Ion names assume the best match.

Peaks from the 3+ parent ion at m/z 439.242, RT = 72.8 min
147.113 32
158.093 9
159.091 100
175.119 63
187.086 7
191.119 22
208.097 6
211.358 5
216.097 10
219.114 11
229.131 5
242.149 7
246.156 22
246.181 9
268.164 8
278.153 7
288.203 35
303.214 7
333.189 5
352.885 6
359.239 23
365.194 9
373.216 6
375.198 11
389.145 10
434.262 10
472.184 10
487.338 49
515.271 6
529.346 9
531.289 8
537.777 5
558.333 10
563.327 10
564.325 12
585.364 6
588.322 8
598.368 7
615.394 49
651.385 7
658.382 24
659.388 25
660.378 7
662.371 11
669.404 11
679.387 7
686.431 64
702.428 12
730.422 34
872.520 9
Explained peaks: 147.113 y1; 159.091 immonium W; 242.149 b2; 303.214 y2; 389.145 internal SDW; 487.338 y4; 598.368 y5-NH3; 615.394 y5; 669.404 y6-NH3; 686.431 y6; 872.520 y7
Candidates, best first: {"IQSDWAQALRK": "99%"}
Modified residues: none; Formula: C58H94N18O17; Calculated mass: 1314.7044 Da; Intensity explained: 41%; Bonds covered: 7 of 10; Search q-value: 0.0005; Observed mass: 1314.704 Da

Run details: The sample material stems from Homo sapiens. Experimental condition: material: primary meningeal cells; extract: tryptic digest, total proteome. Protease: trypsin. The peptides were measured on Q Exactive HF.